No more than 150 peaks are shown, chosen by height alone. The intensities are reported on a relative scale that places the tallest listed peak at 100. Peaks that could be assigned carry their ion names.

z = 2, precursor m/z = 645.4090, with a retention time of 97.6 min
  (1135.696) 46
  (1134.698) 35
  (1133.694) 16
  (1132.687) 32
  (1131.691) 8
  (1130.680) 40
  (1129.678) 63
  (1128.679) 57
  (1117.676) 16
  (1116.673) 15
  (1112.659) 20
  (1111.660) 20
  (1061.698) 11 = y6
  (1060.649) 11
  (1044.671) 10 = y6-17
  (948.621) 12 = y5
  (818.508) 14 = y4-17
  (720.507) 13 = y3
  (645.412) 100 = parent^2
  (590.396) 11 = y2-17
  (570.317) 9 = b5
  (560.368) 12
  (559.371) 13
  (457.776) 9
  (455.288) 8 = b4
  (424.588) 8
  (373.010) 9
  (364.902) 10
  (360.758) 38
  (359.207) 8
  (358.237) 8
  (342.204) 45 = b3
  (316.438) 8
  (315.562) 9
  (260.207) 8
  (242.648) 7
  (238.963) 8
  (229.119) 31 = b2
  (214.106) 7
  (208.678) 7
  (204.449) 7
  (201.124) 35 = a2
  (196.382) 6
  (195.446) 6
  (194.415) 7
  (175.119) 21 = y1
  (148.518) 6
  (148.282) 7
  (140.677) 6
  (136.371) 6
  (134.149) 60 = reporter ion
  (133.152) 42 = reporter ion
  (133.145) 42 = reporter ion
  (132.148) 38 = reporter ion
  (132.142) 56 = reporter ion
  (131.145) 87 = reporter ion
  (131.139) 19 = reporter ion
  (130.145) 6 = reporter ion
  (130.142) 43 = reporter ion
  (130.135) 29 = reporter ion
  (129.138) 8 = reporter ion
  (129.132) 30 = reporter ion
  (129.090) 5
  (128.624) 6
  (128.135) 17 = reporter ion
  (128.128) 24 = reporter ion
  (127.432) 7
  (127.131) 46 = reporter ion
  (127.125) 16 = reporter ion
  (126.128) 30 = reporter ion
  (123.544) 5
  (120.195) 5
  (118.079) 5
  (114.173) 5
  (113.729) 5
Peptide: EVLLDIK(+304.21)R
Posterior probability: 0.95
Mods: a TMTpro tag on K7 | Chemical formula: C52[13C]7H105N13[15N]2O16 | Precursor mass error: -0.4 ppm | Matched intensity: 59% | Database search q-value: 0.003 | Protein match: Protein kinase C and casein kinase substrate in neurons protein 1 (Pacsin1, Q61644) | Position in protein: 244-251 | Taxon: Mus musculus | Precursor neutral mass: 1288.803 Da | Stretches of unproven order: E1-V2, I6-K7

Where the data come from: The sample was taken from Mus musculus. The protease here was trypsin. The measurements were made on Orbitrap Fusion.